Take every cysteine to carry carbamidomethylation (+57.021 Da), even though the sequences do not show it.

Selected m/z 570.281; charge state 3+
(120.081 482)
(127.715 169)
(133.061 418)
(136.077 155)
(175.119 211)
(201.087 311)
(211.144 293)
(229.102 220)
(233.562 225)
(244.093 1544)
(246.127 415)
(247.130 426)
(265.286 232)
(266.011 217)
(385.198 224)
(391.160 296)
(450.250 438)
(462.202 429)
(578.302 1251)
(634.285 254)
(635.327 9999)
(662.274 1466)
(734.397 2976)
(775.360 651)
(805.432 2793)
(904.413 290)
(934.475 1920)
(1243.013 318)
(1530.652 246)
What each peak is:
m/z 635.327: y(5)
m/z 734.397: y(6)
m/z 805.432: y(7)
m/z 934.475: y(8)
m/z 244.093: b(2)
m/z 662.274: b(6)
m/z 578.302: y(4)
m/z 775.360: b(7)
m/z 120.081: imm. F
m/z 450.250: y(3)
m/z 462.202: b(4)
m/z 201.087: int AE
m/z 391.160: b(3)
m/z 904.413: b(8)
m/z 634.285: a(6)
m/z 175.119: y(1)
What it could be:
1) DQFAAEIEAVGQQFR	99%
Theoretical neutral mass: 1707.8216 Da
Measured neutral mass: 1707.821 Da

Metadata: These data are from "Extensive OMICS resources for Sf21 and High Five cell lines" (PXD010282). The study covers Spodoptera frugiperda and Trichoplusia ni. Sample details: strain: High Five; material: cells; extract: tryptic peptides, high pH reversed-phase prefractionated; method: MaxQuant Andromeda peak list, HCD FTMS. Enzymatic digestion was performed using trypsin. Fragment m/z values are singly charged equivalents where a charge could be assigned, and as recorded otherwise.